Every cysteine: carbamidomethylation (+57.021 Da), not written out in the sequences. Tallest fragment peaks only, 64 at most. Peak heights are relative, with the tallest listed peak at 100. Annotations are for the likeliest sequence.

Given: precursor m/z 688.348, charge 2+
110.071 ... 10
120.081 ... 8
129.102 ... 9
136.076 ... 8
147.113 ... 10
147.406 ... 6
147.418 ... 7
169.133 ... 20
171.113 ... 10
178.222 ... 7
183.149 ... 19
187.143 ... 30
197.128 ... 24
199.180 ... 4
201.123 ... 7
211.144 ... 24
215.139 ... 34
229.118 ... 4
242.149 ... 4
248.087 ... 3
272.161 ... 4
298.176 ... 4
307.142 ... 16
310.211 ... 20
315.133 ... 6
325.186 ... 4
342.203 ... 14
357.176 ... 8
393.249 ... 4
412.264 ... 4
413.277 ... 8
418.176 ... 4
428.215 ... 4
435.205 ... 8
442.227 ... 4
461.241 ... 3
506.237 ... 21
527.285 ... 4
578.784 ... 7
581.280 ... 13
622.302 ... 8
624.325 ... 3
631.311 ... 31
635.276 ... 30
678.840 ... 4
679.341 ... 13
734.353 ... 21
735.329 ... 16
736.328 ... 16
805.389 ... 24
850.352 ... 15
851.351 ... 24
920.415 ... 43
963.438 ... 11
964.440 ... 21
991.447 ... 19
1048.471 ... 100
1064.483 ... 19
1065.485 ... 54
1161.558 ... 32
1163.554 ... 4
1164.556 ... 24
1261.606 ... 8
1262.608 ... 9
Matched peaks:
mz,ion
147.113,y1 +K
307.142,y2 +C
435.205,y3 +Q
506.237,y4 +A
635.276,y5 +E
734.353,y6 +V
805.389,y7 +A
920.415,y8 +D
991.447,y9 +A
1048.471,y10 +G
1161.558,y11 +I
581.280,y11++
1262.608,y12 +T
215.139,b2 +LT
129.102,y1-H2O
418.176,y3-NH3
197.128,b2-H2O
310.211,b3-H2O
624.325,b7-H2O
187.143,a2
679.341,prec-H2O++
171.113,int. IG
201.123,int. VE-CO
229.118,int. VE
242.149,int. IGA
272.161,int. TIG
315.133,int. GADA
357.176,int. IGAD
428.215,int. VEAQ
Candidate peptides:
1) LTIGADAVEAQCK (high, 99%)
Mods: only the fixed ones
Molecular formula: C57H98N16O21S
Calculated mass: 1374.6813 Da
Intensity explained: 55%
Bonds covered: 12 of 12
Neutral mass: 1374.681 Da
Order taken from the database: none

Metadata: Experimental condition: run type: standard; material: synthetic tryptic peptide pool. The peptide ions were fragmented by HCD; the mass spectrometer was Orbitrap Fusion ETD. No biological sample was used; the peptides were synthesised.